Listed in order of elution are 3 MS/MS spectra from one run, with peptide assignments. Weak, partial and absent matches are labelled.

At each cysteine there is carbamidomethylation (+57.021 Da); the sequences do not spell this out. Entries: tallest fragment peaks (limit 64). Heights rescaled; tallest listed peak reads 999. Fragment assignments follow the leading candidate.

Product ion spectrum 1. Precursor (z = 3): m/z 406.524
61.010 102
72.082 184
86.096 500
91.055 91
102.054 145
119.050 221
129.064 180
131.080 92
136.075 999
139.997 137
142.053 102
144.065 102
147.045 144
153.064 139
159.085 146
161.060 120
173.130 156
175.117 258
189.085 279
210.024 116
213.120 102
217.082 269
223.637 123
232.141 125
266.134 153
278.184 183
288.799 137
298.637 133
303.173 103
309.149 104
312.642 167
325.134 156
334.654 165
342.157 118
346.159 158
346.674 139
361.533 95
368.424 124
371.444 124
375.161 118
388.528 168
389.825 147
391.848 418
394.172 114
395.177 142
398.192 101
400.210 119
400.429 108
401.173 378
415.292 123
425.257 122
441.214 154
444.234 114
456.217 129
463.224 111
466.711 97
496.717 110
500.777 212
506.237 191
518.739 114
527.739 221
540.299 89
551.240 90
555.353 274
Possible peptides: unknown
Measured neutral mass: 1216.550 Da

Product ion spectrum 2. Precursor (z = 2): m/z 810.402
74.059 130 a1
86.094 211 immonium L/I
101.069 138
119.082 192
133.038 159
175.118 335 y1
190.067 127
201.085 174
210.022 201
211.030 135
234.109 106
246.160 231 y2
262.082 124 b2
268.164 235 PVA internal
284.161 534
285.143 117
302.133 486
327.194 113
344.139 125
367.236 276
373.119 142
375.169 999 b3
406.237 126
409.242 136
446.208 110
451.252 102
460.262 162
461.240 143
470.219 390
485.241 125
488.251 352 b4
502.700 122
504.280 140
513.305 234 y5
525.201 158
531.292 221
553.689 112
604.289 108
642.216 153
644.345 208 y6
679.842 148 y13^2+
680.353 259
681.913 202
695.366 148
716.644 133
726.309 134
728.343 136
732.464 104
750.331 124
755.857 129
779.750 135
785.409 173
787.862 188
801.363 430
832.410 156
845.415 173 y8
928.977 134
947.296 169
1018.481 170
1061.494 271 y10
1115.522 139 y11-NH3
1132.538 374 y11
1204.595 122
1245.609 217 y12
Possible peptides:
1) TCLIAN[Deamidated]TSNMPVAAR (0.90)
2) TCLIANTSN[Deamidated]MPVAAR (0.05)
PTMs: deamidation on N6 | Theoretical neutral mass: 1618.7807 Da | Explained intensity: 34% | Cleavages seen: 9 of 14 | Measured neutral mass: 1618.789 Da | Residues whose order the peaks leave open: T1-C2, N6-T7, S8-N9, P11-A13

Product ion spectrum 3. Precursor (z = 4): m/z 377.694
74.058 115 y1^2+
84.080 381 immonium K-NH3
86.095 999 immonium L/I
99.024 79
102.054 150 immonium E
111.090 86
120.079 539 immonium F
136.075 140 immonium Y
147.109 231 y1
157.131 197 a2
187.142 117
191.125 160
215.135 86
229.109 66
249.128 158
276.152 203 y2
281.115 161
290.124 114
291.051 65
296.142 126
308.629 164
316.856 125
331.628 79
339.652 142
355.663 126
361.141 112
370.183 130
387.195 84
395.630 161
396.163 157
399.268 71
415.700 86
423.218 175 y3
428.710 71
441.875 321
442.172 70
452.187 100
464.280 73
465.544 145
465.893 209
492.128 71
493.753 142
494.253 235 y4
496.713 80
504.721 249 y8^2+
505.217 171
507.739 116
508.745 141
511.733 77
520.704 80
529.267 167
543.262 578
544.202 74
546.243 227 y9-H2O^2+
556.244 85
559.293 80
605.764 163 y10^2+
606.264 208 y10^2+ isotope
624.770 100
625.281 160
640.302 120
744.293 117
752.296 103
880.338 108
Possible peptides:
1) LALTTAEYLAFEK with a potassium ion in place of a proton (+37.956 Da); the site is not settled (0.90)
Measured neutral mass: 1506.747 Da

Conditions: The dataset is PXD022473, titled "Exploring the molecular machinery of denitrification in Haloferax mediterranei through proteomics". organism=Haloferax mediterranei ATCC 33500. Membrane pellet solubilised with Triton X-100, enriched by DEAE-Sepharose then Q-Sepharose; TCA precipitation, reduction, alkylation, trypsin in-solution digestion, C18 desalting; Agilent 1290 LC with AdvanceBio peptide mapping column, 6550 QTOF, positive ESI, Auto MS/MS top 20. Peptides were generated by digestion with trypsin. The method of fragmentation was CID.